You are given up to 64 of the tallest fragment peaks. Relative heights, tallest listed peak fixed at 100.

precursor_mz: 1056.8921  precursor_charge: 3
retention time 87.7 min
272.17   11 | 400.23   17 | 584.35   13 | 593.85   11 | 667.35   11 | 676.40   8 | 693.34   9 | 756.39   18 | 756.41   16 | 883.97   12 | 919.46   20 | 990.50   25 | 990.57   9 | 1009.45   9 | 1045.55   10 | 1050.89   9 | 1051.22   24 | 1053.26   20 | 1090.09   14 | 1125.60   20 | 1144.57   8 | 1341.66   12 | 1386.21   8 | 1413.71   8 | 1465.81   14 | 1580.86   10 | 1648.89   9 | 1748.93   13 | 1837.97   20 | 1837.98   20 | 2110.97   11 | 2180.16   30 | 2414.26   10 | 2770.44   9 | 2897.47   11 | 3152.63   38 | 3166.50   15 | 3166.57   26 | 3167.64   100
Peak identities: y2 +PR = 272.17, y4 +GA = 400.23, y6 +LA = 584.35, y8 +GD = 756.39, y9 +Y = 919.46, y10 +A = 990.50, b9 = 990.57, b12++ +TLF = 676.40, b13 +N = 1465.81, b14 +D = 1580.86, b16++ +SV = 883.97, b17 +A = 1837.98, b20++ +NNI = 1090.09, b21++ +A = 1125.60, b27++ = 1413.71, b28 +A = 2897.47, y14-NH3++ = 693.34, b11-H2O++ = 593.85, b16-H2O = 1748.93, precursor-H2O+++ = 1050.89, precursor-NH3+++ = 1051.22
Possible identities:
1) HIALVTQQVTLFNDSVANNIAYGDLAGAPR (0.90)
Mods: none; Formula: C140H222N40O44; Monoisotopic mass: 3167.6364 Da; Matched intensity: 45%; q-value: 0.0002; Observed mass: 3167.654 Da

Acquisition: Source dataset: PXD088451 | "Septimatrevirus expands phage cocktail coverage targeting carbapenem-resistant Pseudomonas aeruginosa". Protein digestion was performed with trypsin. Analysis was carried out on timsTOF HT.